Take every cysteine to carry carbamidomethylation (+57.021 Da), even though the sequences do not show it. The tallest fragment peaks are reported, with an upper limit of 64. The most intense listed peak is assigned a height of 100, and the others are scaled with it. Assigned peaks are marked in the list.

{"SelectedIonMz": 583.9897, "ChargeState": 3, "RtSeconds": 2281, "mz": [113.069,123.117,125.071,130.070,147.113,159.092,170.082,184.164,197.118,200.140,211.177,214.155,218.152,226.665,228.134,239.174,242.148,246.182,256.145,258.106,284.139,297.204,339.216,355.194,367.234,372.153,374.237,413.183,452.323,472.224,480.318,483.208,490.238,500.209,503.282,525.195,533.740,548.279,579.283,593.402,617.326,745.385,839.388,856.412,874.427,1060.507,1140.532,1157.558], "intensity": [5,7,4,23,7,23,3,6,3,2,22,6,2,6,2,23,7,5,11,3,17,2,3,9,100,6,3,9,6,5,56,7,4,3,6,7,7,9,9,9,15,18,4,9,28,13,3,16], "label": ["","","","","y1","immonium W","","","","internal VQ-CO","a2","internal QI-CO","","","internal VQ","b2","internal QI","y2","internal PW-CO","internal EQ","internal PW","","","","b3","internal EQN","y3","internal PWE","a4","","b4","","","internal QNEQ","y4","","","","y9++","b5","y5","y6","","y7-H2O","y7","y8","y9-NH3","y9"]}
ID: [Delta:H(2)C(2)]-IVQILPWEQNEQVK - 0.90
Monoisotopic mass: 1748.9461 Da
Mass error: +0.7 ppm
Cleavages seen: 12 of 13
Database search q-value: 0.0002
Species: Homo sapiens
Measured neutral mass: 1748.947 Da

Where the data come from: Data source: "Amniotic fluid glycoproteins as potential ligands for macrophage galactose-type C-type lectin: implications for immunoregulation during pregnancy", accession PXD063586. Sample organism: Homo sapiens. Experimental condition: material: amniotic fluid. The protein sample was treated with trypsin for digestion. The mass spectrometer used for acquisition was Orbitrap Exploris 480.